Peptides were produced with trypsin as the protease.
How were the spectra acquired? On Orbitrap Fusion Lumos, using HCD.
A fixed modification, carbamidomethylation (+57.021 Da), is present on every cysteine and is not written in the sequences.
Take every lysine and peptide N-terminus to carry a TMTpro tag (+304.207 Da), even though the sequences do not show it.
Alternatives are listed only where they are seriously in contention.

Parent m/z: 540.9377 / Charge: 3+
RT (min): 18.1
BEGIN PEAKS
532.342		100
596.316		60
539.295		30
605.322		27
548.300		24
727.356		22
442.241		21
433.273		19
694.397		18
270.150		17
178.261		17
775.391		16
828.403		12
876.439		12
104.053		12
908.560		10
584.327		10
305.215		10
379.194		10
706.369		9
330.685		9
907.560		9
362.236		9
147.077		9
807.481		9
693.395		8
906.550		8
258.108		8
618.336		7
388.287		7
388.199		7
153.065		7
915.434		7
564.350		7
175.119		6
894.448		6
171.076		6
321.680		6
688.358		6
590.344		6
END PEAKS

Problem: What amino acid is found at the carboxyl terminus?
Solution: Arginine [R].

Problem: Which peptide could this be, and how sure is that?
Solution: GADGTSTMGPP[Oxidation]GPR
How sure: 0.90
Lower-ranked matches: GADGTSTMGPPGP[Oxidation]R 0.05

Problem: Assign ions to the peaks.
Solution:
104.053	imm. M
171.076	int(P[Oxidation]G)
175.119	y1
270.150	y5 2+
305.215	whole tag
362.236	b1
433.273	b2
442.241	y4
539.295	y5
548.300	b3
596.316	y6
605.322	b4
688.358	b5-H2O
706.369	b5
727.356	y7
775.391	b6-H2O
828.403	y8
876.439	b7-H2O
894.448	b7
915.434	y9

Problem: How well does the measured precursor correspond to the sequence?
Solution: By calculation the m/z is 540.9372, which means an error of +0.9 ppm.

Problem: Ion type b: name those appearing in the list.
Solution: b1, b2, b3, b4, b5 and b7.

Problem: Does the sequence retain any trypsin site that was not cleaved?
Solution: No, none.

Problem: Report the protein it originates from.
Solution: Collagen alpha-1(XV) chain (Col15a1, O35206), residues 764 to 777.